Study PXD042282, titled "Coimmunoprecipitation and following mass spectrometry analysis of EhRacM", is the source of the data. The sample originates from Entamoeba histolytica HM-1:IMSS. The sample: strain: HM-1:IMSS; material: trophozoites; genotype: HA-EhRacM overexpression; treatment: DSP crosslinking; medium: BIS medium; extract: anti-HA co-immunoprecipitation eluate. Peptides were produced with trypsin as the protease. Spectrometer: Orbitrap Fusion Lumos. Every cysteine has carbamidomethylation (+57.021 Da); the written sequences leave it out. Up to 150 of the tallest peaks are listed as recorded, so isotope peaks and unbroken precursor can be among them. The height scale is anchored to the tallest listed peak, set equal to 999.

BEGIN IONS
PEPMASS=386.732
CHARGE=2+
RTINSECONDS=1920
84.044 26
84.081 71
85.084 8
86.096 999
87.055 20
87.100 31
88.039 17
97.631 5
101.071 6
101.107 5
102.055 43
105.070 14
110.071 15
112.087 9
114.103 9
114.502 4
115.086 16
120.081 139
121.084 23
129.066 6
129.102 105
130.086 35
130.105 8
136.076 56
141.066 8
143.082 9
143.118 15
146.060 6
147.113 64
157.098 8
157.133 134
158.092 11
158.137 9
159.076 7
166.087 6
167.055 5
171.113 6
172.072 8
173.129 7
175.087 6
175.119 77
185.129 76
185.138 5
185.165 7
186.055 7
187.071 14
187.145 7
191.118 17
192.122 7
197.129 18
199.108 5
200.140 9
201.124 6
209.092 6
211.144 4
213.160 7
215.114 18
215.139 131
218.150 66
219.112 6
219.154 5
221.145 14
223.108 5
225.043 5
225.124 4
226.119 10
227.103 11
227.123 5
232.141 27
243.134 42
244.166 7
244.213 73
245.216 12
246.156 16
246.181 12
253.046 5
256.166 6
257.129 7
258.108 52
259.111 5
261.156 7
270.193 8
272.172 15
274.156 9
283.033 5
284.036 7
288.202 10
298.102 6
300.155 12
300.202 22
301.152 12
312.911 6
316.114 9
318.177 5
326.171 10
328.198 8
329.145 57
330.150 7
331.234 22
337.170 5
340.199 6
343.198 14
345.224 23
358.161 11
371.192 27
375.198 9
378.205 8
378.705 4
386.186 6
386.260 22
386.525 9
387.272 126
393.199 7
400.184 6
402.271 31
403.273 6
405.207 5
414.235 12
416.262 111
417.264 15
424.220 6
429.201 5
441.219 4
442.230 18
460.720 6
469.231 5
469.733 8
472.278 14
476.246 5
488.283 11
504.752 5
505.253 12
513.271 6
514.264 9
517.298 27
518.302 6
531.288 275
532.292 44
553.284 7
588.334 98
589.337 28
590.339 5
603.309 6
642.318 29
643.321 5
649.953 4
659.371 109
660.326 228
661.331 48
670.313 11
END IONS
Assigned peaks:
* 147.113 = y(1)
* 218.150 = y(2)
* 331.234 = y(3)
* 402.271 = y(4)
* 517.298 = y(5)
* 588.334 = y(6)
* 659.371 = y(7)
* 185.129 = b(2)
* 256.166 = b(3)
* 371.192 = b(4)
* 442.230 = b(5)
* 129.102 = y(1)-H2O
* 130.086 = y(1)-NH3
* 200.140 = y(2)-H2O
* 201.124 = y(2)-NH3
* 424.220 = b(5)-H2O
* 157.133 = a(2)
* 343.198 = a(4)
* 414.235 = a(5)
* 115.086 = int. AA-CO
* 143.082 = int. AA
* 159.076 = int. AD-CO
* 187.071 = int. AD
* 258.108 = int. AAD
* 300.155 = int. DAI
* 329.145 = int. AADA
* 84.081 = imm K-NH3
* 86.096 = imm L/I
* 88.039 = imm D
* 101.107 = imm K
* 85.084 = imm K-NH3 isotope
* 87.100 = imm L/I isotope
* 130.105 = y(1)-H2O isotope
* 158.137 = a(2) isotope
* 219.154 = y(2) isotope
* 259.111 = int. AAD isotope
* 330.150 = int. AADA isotope
* 403.273 = y(4) isotope
* 518.302 = y(5) isotope
* 589.337 = y(6) isotope
* 590.339 = y(6) 2nd isotope
Likeliest peptide: LAADAIAK (secure)
Modified residues: none; Molecular formula: C34H61N9O11; Calculated mass: 771.4491 Da; Share of listed intensity explained: 49%; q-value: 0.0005; Protein match: phenylalanine--tRNA ligase (EHI_078230, C4M538); Residues: 330-337; Order taken from the database: none
Probable co-eluting peptide: IEDALGR (2+, m/z 387.21): y(1) 175.119, y(2) 232.141, b(2) 243.134, y(3) 345.224, b(3) 358.161, y(4) 416.262, b(4) 429.201, y(5) 531.288, y(6) 660.326